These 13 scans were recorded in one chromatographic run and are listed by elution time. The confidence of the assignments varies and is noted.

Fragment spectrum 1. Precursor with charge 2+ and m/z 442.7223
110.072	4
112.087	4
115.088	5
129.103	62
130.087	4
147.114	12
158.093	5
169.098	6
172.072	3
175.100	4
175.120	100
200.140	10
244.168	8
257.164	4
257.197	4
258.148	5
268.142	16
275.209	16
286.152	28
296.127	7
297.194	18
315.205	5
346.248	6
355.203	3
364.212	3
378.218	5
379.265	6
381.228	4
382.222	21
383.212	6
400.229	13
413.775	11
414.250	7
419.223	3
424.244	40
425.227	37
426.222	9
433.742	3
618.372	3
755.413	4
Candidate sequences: unknown

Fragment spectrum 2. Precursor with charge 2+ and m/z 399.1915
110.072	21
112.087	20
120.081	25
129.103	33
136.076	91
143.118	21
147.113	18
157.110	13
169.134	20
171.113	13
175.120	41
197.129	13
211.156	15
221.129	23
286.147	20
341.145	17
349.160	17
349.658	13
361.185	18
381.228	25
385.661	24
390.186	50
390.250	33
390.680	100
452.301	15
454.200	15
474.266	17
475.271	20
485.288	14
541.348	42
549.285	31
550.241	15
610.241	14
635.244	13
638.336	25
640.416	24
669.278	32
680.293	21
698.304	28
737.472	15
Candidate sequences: no reliable match

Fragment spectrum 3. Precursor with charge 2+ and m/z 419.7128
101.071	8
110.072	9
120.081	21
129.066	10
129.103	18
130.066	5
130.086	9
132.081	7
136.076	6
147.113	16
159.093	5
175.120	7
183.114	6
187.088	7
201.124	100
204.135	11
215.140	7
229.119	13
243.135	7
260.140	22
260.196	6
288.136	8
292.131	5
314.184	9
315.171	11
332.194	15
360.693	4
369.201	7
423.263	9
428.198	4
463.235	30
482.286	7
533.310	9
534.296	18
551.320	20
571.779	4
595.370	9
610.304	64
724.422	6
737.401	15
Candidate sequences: {"DLFMQGK": "high, 90%"}
PTMs: none; Calculated monoisotopic mass: 837.4055 Da; Explained intensity: 59%; Organism: Nitratidesulfovibrio vulgaris
Peak assignments:
  201.12 a2
  610.30 y5
  463.24 y4
  120.08 imm F
  129.10 y1-H2O
  147.11 y1
  332.19 y3
  229.12 b2
  315.17 y3-NH3
  204.14 y2
  314.18 y3-H2O
  130.09 y1-NH3
  101.07 imm Q

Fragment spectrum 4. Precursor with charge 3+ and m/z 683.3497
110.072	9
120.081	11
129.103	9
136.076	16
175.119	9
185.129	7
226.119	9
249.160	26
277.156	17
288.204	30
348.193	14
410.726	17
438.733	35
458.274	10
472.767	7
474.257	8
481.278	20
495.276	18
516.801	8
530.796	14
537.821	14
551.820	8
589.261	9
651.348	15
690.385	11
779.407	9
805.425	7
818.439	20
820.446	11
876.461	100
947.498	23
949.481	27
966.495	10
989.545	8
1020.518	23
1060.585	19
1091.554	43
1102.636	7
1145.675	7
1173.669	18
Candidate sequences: none found

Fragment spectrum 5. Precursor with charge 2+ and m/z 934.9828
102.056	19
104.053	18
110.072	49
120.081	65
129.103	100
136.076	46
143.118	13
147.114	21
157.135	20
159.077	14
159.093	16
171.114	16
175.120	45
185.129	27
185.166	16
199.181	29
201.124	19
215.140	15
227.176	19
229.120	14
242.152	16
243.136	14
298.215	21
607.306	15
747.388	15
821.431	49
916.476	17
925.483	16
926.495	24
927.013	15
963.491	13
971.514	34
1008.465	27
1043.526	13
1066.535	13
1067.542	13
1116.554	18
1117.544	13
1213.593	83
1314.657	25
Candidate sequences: {"LIAFYDDNGISIDGEVK": "very low, 35%"}
Peak assignments:
  129.10 y1-H2O
  120.08 imm F
  136.08 imm Y
  199.18 a2
  298.22 b3
  147.11 y1
  102.06 imm E
  227.18 b2
  747.39 y7

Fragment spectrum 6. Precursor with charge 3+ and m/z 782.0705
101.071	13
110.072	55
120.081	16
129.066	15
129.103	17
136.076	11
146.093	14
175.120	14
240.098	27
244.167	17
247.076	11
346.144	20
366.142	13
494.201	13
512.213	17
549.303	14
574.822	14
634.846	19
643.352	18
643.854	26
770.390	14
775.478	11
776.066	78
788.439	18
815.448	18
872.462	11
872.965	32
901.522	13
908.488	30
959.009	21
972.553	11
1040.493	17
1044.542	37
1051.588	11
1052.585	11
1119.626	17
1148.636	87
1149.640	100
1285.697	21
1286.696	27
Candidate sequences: none found

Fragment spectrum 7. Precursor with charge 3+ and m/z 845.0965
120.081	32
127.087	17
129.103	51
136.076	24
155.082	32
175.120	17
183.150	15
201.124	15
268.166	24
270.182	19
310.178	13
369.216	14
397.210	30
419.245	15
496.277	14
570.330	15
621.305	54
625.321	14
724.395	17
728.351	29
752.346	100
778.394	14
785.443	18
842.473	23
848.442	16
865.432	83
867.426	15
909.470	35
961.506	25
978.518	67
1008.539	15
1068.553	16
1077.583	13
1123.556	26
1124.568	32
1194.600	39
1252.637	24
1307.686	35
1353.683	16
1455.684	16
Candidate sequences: {"GPLEVEVEKTDEEVLLMSDLMR via the M+1 peak": "high, 90%"}
PTMs: none; Calculated monoisotopic mass: 2531.2499 Da; Explained intensity: 51%
Peak assignments:
  752.35 y6
  865.43 y7
  978.52 y8
  621.31 y5
  155.08 b2
  397.21 b4
  728.35 b13++
  268.17 b3
  724.40 b7
  127.09 a2
  175.12 y1
  1455.68 b13
  419.25 y3
  625.32 b6
  496.28 b5
  369.22 a4
  1077.58 y9

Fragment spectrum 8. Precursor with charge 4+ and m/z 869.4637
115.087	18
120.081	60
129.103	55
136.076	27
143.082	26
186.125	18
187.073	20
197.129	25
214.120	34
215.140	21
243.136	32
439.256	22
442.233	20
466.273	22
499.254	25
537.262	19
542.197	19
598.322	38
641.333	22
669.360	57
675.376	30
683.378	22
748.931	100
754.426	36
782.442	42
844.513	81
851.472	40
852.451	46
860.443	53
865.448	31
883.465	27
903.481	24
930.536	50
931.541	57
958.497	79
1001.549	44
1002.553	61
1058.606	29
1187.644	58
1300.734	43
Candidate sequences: unidentified

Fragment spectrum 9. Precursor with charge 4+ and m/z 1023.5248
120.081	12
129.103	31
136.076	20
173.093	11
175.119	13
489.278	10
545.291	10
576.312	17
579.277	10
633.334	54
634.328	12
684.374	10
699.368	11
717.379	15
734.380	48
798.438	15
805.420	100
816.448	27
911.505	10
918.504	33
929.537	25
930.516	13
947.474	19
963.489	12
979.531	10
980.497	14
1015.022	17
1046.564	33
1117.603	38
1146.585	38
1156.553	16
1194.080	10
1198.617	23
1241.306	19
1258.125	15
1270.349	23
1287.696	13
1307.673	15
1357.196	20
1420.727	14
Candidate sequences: unassigned

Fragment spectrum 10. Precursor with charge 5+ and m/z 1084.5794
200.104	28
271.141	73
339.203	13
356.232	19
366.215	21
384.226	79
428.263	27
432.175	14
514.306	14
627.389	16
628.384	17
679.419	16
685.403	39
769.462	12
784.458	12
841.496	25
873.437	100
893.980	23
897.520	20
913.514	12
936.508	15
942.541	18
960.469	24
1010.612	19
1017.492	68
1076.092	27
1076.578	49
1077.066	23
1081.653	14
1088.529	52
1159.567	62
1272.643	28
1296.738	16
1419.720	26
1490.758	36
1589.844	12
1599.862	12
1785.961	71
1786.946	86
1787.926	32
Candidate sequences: not identified

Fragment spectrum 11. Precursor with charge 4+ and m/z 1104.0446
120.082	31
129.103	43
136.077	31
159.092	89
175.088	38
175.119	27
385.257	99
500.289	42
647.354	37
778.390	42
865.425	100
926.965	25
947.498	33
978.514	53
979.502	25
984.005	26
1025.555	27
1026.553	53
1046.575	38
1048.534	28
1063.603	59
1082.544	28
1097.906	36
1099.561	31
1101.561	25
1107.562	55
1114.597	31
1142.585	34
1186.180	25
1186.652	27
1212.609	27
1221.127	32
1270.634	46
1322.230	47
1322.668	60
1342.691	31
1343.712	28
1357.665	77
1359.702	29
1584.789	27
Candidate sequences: no reliable match

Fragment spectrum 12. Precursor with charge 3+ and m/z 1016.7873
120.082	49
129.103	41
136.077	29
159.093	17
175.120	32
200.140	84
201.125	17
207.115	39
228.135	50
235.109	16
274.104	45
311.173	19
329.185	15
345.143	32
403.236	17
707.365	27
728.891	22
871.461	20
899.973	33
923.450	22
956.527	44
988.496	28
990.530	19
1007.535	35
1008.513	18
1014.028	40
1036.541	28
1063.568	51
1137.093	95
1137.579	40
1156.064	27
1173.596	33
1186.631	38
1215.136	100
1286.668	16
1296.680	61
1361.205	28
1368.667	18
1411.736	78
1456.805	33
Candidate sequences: unknown

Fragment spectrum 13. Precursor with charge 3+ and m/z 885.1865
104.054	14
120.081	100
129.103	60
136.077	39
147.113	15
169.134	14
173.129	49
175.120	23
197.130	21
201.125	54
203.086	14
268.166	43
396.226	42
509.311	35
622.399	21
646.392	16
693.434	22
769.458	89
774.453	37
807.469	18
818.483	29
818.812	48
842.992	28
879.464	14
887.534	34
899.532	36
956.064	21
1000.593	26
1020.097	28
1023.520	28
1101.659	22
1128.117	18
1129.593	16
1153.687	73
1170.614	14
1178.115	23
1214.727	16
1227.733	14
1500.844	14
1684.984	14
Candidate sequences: {"SLFPK[Acetyl]QLIALNGDLTLLQETLKR": "very high, 99%"}
PTMs: acetylation on K5; Calculated monoisotopic mass: 2652.5214 Da; Explained intensity: 72%; Organism: Nitratidesulfovibrio vulgaris
Peak assignments:
  120.08 imm F
  769.46 y20+++
  1153.69 b10
  201.13 b2
  173.13 a2
  818.81 y21+++ isotope
  268.17 internal PK[Acetyl]
  396.23 internal PK[Acetyl]Q
  774.45 y6
  899.53 y16++
  509.31 internal PK[Acetyl]QL
  887.53 y7
  818.48 y21+++
  1020.10 y18++
  842.99 y15++
  175.12 y1
  1101.66 y9
  693.43 internal PK[Acetyl]QLIA
  622.40 internal PK[Acetyl]QLI
  956.06 y17++
  807.47 y14++
  646.39 y5
  1684.98 y15
  1500.84 y13

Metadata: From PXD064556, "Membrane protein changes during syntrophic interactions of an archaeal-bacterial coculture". Species in the dataset: Nitratidesulfovibrio vulgaris str. Hildenborough and Methanococcus maripaludis S2. Experimental condition: material: whole cells; medium: CCMA medium, anaerobic, 37 °C; time: stationary phase. Enzymatic digestion was performed using trypsin. Spectra from Orbitrap Exploris 480, fragmentation method HCD.